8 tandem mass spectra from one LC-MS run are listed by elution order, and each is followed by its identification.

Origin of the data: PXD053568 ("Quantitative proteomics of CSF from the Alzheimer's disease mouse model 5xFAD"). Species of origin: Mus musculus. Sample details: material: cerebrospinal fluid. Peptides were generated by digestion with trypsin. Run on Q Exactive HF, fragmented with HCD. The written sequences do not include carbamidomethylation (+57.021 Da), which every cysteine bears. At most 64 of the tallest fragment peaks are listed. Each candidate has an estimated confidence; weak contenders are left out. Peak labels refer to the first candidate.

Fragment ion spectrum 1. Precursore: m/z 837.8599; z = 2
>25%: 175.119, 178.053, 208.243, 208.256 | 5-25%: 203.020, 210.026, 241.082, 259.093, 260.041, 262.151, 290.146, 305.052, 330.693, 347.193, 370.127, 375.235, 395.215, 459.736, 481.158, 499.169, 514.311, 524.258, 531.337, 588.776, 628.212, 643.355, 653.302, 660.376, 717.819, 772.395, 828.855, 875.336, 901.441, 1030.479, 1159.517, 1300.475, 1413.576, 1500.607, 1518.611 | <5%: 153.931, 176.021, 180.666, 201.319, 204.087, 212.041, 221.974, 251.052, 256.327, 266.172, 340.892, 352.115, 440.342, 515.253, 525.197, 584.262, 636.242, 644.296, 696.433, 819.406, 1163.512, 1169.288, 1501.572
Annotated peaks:
* 175.119 = y(1)
* 241.082 = b(2)
* 259.093 = EE internal
* 262.151 = y(2)
* 352.115 = b(3)-H2O
* 370.127 = b(3)
* 375.235 = y(3)
* 395.215 = y(6)²⁺
* 459.736 = y(7)²⁺
* 481.158 = b(4)-H2O
* 499.169 = b(4)
* 514.311 = y(4)-NH3
* 515.253 = y(8)-H2O²⁺
* 524.258 = y(8)²⁺
* 531.337 = y(4)
* 588.776 = y(9)²⁺
* 628.212 = b(5)
* 643.355 = y(5)-NH3
* 644.296 = y(10)-H2O²⁺
* 653.302 = y(10)²⁺
* 660.376 = y(5)
* 717.819 = y(11)²⁺
* 772.395 = y(6)-NH3
* 828.855 = parent-H2O²⁺
* 901.441 = y(7)-NH3
* 1030.479 = y(8)-NH3
* 1159.517 = y(9)-NH3
* 1300.475 = b(10)
* 1413.576 = b(11)
* 1500.607 = b(12)
Likeliest peptide: [Gln->pyro-Glu]-QEEEEEEEERLSR (0.99)
Modified residues: cyclisation to pyroglutamate on the N-terminus | Error: +2.1 ppm | From protein: Chromogranin-A (Chga, P26339) | Protein positions: 339-351 | Precursor neutral mass: 1673.705 Da

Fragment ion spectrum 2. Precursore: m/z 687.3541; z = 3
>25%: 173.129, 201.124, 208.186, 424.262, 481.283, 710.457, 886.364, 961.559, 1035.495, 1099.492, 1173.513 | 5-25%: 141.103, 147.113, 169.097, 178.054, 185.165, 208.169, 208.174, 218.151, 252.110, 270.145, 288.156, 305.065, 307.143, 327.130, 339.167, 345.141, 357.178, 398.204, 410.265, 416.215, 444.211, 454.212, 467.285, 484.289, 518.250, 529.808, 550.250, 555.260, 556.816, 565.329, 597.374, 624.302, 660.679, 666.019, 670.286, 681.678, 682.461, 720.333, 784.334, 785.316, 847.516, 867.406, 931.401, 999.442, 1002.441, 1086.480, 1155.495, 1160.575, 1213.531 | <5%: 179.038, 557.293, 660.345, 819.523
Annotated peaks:
* 141.103 = PA-CO internal
* 147.113 = y(1)
* 169.097 = PA internal
* 201.124 = y(2)-NH3
* 218.151 = y(2)
* 252.110 = HN internal
* 424.262 = b(7)²⁺
* 481.283 = b(8)²⁺
* 484.289 = b(4)
* 518.250 = y(10)-CH4SO²⁺
* 529.808 = b(9)²⁺
* 550.250 = y(10)²⁺
* 556.816 = b(10)-NH3²⁺
* 565.329 = b(10)²⁺
* 597.374 = b(5)
* 624.302 = y(6)
* 666.019 = parent-CH4SO³⁺
* 681.678 = parent-NH3³⁺
* 682.461 = a(6)
* 710.457 = b(6)
* 720.333 = y(7)-CH4SO
* 784.334 = y(7)
* 819.523 = a(7)
* 847.516 = b(7)
* 867.406 = y(8)-CH4SO
* 931.401 = y(8)
* 961.559 = b(8)
* 1002.441 = y(9)
* 1035.495 = y(10)-CH4SO
* 1099.492 = y(10)
* 1213.531 = y(11)
Likeliest peptide: VRVELLHNPAFCSM[Oxidation]ATAK (0.99)
Modified residues: oxidation on M14 | Error: +3.0 ppm | From protein: Complement C3 (C3, P01027) | Protein positions: 862-879 | Precursor neutral mass: 2059.040 Da

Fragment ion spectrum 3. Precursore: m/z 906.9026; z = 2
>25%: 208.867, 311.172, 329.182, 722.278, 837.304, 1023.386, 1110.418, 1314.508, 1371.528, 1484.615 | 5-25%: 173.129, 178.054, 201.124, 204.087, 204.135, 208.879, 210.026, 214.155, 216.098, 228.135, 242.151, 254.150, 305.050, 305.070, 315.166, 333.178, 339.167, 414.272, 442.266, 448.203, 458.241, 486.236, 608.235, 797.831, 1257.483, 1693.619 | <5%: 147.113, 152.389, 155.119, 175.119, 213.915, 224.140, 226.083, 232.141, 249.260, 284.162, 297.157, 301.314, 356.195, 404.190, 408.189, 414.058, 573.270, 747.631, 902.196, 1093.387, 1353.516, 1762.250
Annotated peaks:
* 147.113 = y(1)
* 173.129 = a(2)
* 201.124 = b(2)
* 204.135 = y(2)
* 214.155 = QL-CO internal
* 216.098 = SQ internal
* 228.135 = LGG internal
* 242.151 = QL internal
* 311.172 = b(3)-H2O
* 315.166 = y(3)-H2O
* 329.182 = b(3)
* 333.178 = y(3)
* 356.195 = QLGG internal
* 414.272 = a(4)
* 442.266 = b(4)
* 448.203 = y(4)
* 608.235 = y(5)
* 722.278 = y(6)
* 797.831 = y(14)-H2O²⁺
* 837.304 = y(7)
* 1023.386 = y(8)
* 1093.387 = y(9)-NH3
* 1110.418 = y(9)
* 1257.483 = y(10)
* 1314.508 = y(11)
* 1353.516 = y(12)-H2O
* 1371.528 = y(12)
* 1484.615 = y(13)
Likeliest peptide: LSQLGGFSWDNCDEGK (0.99)
Modified residues: only the fixed ones | Error: +6.7 ppm | From protein: Ganglioside GM2 activator (Gm2a, Q60648) | Protein positions: 28-43 | Precursor neutral mass: 1811.791 Da

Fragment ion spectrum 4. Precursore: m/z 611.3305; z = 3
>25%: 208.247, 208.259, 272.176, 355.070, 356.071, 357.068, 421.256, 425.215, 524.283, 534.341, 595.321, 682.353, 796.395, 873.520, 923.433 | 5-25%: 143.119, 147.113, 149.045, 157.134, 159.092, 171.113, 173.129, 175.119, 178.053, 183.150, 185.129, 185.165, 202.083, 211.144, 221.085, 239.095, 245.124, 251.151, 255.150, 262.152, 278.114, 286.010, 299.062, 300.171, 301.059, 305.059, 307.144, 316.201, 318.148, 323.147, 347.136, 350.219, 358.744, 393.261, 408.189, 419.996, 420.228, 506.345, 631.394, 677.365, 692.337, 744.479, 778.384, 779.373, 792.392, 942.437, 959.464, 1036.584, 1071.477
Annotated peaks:
* 143.119 = AV-CO internal
* 157.134 = a(2)
* 171.113 = AV internal
* 175.119 = y(1)
* 183.150 = LP-CO internal
* 185.129 = b(2)
* 202.083 = NS internal
* 211.144 = LP internal
* 245.124 = y(2)-NH3
* 251.151 = HL internal
* 262.152 = y(2)
* 278.114 = YN internal
* 316.201 = b(6)²⁺
* 350.219 = LVH internal
* 393.261 = a(4)
* 408.189 = y(3)-NH3
* 421.256 = b(4)
* 425.215 = y(3)
* 506.345 = a(5)
* 524.283 = y(4)
* 534.341 = b(5)
* 595.321 = y(5)
* 631.394 = b(6)
* 682.353 = y(6)
* 744.479 = b(7)
* 778.384 = y(7)-H2O
* 779.373 = y(7)-NH3
* 796.395 = y(7)
* 873.520 = b(8)
* 942.437 = y(8)-NH3
* 959.464 = y(8)
* 1036.584 = b(9)
* 1071.477 = y(9)-NH3
Likeliest peptide: ALVHLPLEYNSAVYSR (0.99)
Modified residues: none | Error: +3.7 ppm | From protein: Complement component C6 (C6, E9Q6D8) | Protein positions: 341-356 | Precursor neutral mass: 1830.970 Da

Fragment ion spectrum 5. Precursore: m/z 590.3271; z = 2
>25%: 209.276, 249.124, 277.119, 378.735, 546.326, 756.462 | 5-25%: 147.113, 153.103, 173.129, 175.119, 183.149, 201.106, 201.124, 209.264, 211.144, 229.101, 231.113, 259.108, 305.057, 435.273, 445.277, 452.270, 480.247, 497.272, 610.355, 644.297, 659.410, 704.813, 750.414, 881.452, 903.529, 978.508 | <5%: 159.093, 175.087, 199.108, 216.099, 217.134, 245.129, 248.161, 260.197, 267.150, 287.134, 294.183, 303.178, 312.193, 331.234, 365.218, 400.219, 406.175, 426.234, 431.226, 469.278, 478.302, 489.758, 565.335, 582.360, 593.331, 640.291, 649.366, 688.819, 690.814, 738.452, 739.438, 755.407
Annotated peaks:
* 147.113 = y(1)
* 183.149 = PL-CO internal
* 211.144 = PL internal
* 216.099 = TN internal
* 217.134 = FP-CO internal
* 245.129 = FP internal
* 249.124 = a(2)
* 259.108 = b(2)-H2O
* 260.197 = y(2)
* 277.119 = b(2)
* 287.134 = TNA internal
* 294.183 = PLT-H2O internal
* 312.193 = PLT internal
* 331.234 = y(3)
* 378.735 = y(7)²⁺
* 400.219 = LTNA internal
* 406.175 = b(3)-H2O
* 426.234 = PLTN internal
* 445.277 = y(4)
* 452.270 = y(8)²⁺
* 497.272 = PLTNA internal
* 546.326 = y(5)
* 610.355 = PLTNAI internal
* 659.410 = y(6)
* 738.452 = y(7)-H2O
* 739.438 = y(7)-NH3
* 756.462 = y(7)
* 903.529 = y(8)
Likeliest peptide: EFFPLTNAIK (0.99)
Modified residues: none | Error: +5.2 ppm | From protein: Chitinase-3-like protein 1 (Chi3l1, Q61362) | Protein positions: 376-385 | Precursor neutral mass: 1178.640 Da

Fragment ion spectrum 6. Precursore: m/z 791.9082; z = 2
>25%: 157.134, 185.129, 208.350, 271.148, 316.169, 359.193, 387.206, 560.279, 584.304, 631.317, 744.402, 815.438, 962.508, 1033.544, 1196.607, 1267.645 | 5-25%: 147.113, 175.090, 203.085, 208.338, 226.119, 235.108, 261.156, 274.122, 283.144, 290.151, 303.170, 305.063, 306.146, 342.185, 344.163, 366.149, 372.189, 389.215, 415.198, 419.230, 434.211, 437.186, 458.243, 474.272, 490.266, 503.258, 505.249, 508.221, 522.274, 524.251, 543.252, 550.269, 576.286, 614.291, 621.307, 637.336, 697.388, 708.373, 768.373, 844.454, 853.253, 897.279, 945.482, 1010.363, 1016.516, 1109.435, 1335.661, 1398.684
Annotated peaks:
* 147.113 = y(1)
* 157.134 = a(2)
* 175.090 = MA-CO internal
* 185.129 = b(2)
* 203.085 = MA internal
* 235.108 = AY internal
* 261.156 = y(2)
* 290.151 = AFA internal
* 306.146 = AYA internal
* 316.169 = b(3)
* 366.149 = MAY internal
* 372.189 = y(3)-NH3
* 387.206 = b(4)
* 389.215 = y(3)
* 437.186 = MAYA internal
* 503.258 = y(4)
* 522.274 = a(5)
* 543.252 = y(5)-NH3
* 550.269 = b(5)
* 560.279 = y(5)
* 614.291 = y(6)-NH3
* 621.307 = b(6)
* 631.317 = y(6)
* 744.402 = y(7)
* 768.373 = b(7)
* 815.438 = y(8)
* 945.482 = y(9)-NH3
* 962.508 = y(9)
* 1016.516 = y(10)-NH3
* 1033.544 = y(10)
* 1196.607 = y(11)
* 1267.645 = y(12)
* 1398.684 = y(13)
Likeliest peptide: ALMAYAFALAGNQNK (0.99)
Modified residues: none | Error: +2.8 ppm | From protein: Murinoglobulin-1 (Mug1, P28665) | Protein positions: 1150-1164 | Precursor neutral mass: 1581.802 Da

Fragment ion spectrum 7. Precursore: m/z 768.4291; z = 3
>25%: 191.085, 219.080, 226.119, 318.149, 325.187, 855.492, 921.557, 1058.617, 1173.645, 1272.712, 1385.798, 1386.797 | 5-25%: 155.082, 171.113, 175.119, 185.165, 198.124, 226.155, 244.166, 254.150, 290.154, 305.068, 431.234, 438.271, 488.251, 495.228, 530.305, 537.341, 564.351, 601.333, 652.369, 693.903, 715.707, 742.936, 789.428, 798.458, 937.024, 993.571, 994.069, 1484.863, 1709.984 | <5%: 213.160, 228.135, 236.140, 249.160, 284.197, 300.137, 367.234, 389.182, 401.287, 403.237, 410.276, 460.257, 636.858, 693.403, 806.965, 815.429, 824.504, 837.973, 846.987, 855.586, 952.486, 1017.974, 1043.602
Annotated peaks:
* 155.082 = b(2)-CH4SO
* 171.113 = AV internal
* 175.119 = y(1)
* 185.165 = VL-CO internal
* 191.085 = a(2)
* 198.124 = PQ-CO internal
* 213.160 = VL internal
* 219.080 = b(2)
* 226.119 = PQ internal
* 228.135 = QV internal
* 254.150 = b(3)-CH4SO
* 284.197 = AVL internal
* 290.154 = a(3)
* 300.137 = b(3)-H2O
* 318.149 = b(3)
* 325.187 = PQV internal
* 367.234 = b(4)-CH4SO
* 389.182 = YPQ internal
* 401.287 = y(3)
* 403.237 = a(4)
* 431.234 = b(4)
* 438.271 = PQVI internal
* 488.251 = YPQV internal
* 537.341 = PQVIV internal
* 564.351 = y(4)
* 636.858 = y(10)²⁺
* 652.369 = PQVIVD internal
* 693.403 = y(11)²⁺
* 742.936 = y(12)²⁺
* 798.458 = y(13)-NH3²⁺
* 806.965 = y(13)²⁺
* 824.504 = y(6)
* 846.987 = y(14)-NH3²⁺
* 855.492 = y(14)²⁺
* 921.557 = y(7)
* 937.024 = y(15)²⁺
* 993.571 = y(16)²⁺
* 994.069 = y(16)²⁺ iso1
* 1058.617 = y(8)
* 1173.645 = y(9)
* 1272.712 = y(10)
* 1385.798 = y(11)
* 1386.797 = y(11) iso1
* 1484.863 = y(12)
* 1709.984 = y(14)
Likeliest peptide: M[Oxidation]AVLYPQVIVDHPFLYLIR (0.99)
Modified residues: oxidation on M1 | Error: +4.6 ppm | From protein: Neuroserpin (Serpini1, O35684) | Protein positions: 363-381 | Precursor neutral mass: 2302.265 Da

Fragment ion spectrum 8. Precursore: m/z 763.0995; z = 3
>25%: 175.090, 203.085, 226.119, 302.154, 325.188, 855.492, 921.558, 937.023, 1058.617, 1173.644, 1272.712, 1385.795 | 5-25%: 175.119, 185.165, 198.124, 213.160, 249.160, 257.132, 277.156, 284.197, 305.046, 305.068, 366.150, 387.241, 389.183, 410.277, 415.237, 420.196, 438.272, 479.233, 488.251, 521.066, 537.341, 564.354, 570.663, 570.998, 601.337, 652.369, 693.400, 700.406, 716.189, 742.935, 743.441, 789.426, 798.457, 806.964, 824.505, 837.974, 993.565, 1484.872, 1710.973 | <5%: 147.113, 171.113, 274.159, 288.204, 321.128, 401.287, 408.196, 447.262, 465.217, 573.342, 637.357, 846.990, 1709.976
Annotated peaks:
* 171.113 = AV internal
* 175.090 = a(2)
* 175.119 = y(1)
* 185.165 = VL-CO internal
* 198.124 = PQ-CO internal
* 203.085 = b(2)
* 213.160 = VL internal
* 226.119 = PQ internal
* 249.160 = LY-CO internal
* 274.159 = a(3)
* 277.156 = LY internal
* 284.197 = AVL internal
* 288.204 = y(2)
* 302.154 = b(3)
* 325.188 = PQV internal
* 387.241 = a(4)
* 389.183 = YPQ internal
* 401.287 = y(3)
* 415.237 = b(4)
* 438.272 = PQVI internal
* 447.262 = AVLY internal
* 488.251 = YPQV internal
* 537.341 = PQVIV internal
* 564.354 = y(4)
* 652.369 = PQVIVD internal
* 693.400 = y(11)²⁺
* 742.935 = y(12)²⁺
* 743.441 = y(12)²⁺ iso1
* 798.457 = y(13)-NH3²⁺
* 806.964 = y(13)²⁺
* 824.505 = y(6)
* 855.492 = y(14)²⁺
* 921.558 = y(7)
* 937.023 = y(15)²⁺
* 993.565 = y(16)²⁺
* 1058.617 = y(8)
* 1173.644 = y(9)
* 1272.712 = y(10)
* 1385.795 = y(11)
* 1484.872 = y(12)
* 1709.976 = y(14)
* 1710.973 = y(14) iso1
Likeliest peptide: MAVLYPQVIVDHPFLYLIR (0.99)
Modified residues: none | Error: +7.3 ppm | From protein: Neuroserpin (Serpini1, O35684) | Protein positions: 363-381 | Precursor neutral mass: 2286.277 Da